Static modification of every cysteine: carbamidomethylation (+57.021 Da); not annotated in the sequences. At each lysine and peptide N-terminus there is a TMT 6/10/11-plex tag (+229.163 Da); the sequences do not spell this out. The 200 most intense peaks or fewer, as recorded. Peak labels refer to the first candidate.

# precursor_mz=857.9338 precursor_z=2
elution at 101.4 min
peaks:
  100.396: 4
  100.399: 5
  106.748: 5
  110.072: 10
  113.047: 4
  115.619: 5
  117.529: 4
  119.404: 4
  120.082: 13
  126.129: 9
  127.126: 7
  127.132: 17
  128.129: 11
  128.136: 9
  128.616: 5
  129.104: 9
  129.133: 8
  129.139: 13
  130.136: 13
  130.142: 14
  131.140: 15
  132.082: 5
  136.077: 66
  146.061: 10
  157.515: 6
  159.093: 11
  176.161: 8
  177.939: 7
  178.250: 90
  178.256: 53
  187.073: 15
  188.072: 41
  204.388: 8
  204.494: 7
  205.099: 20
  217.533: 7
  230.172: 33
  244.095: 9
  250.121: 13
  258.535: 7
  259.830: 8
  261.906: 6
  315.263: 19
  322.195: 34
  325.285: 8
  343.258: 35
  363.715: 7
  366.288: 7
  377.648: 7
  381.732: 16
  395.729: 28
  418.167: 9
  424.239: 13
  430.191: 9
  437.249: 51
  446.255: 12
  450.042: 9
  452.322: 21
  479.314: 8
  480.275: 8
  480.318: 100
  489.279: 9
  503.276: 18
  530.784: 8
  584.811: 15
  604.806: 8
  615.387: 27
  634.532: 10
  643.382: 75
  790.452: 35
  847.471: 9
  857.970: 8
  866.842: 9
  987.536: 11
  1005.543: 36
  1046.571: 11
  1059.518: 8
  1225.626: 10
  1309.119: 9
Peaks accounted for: b2 (480.32) | b3 (643.38) | imm Y (136.08) | b6 (1005.54) | b1 (343.26) | b4 (790.45) | tag ion (230.17) | a3 (615.39) | a2 (452.32) | y1 (205.10) | a1 (315.26) | b6²⁺ (503.28) | reporter ion (127.13) | int GE (187.07) | b7²⁺ (584.81) | reporter ion (131.14) | reporter ion (130.14) | reporter ion (130.14) | imm F (120.08) | reporter ion (129.14) | reporter ion (128.13) | b6-H2O (987.54) | imm W (159.09) | imm H (110.07) | b8 (1225.63) | reporter ion (128.14) | reporter ion (126.13) | int GEG (244.10) | reporter ion (129.13) | b8-NH3²⁺ (604.81) | reporter ion (127.13)
Possible sequences:
1. IHYFTNYGEGVW: 99%
Modifications: only the fixed ones
Calculated monoisotopic mass: 1713.8354 Da
Intensity explained: 53%
Bonds covered: 8 of 11
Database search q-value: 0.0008
Protein's organism: Desulfitobacterium hafniense
Order taken from the database: T5-N6, E9-V11

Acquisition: Species: Desulfitobacterium hafniense DCB-2. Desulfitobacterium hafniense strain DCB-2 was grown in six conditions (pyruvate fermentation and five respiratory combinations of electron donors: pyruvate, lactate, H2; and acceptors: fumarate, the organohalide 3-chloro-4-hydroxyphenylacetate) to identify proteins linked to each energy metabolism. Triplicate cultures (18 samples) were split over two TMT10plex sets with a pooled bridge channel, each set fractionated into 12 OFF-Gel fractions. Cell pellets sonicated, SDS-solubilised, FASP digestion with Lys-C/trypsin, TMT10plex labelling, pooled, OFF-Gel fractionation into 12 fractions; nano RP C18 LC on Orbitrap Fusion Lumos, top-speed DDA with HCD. Digestion of the proteins employed trypsin. The spectra come from Orbitrap Fusion Lumos, and fragmentation was by HCD.